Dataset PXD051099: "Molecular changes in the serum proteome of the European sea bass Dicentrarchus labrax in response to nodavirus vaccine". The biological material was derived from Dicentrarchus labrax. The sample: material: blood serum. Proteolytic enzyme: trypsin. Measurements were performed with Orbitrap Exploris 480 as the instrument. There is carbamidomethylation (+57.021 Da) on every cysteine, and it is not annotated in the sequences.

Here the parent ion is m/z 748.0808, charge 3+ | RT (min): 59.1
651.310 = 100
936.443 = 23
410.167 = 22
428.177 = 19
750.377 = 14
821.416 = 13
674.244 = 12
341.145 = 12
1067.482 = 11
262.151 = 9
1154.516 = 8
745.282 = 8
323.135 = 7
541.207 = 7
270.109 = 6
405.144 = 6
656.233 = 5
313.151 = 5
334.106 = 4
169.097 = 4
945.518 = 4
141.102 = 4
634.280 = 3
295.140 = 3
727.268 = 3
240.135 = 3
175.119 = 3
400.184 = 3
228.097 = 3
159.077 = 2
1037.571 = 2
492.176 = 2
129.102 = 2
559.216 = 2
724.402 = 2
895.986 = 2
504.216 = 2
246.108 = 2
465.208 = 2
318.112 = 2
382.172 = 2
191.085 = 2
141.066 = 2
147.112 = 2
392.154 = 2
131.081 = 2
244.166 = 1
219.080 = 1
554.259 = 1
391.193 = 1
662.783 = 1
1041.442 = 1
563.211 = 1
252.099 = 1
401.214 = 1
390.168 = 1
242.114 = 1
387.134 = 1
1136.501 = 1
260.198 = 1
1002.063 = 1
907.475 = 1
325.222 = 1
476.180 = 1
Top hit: APAIVCVKKDNTIDCIIAIK 90%
Modified residues: only the fixed ones; Calculated monoisotopic mass: 2241.2225 Da; Explained intensity: 7%; Order taken from the database: C6-A18
Ions assigned: y1 147.112; y2 260.198; y15^2 895.986; y16^2 945.518; y17^2 1002.063; y18^2 1037.571; y19^3 724.402; b2 169.097; b3 240.135; y1-H2O 129.102; a2 141.102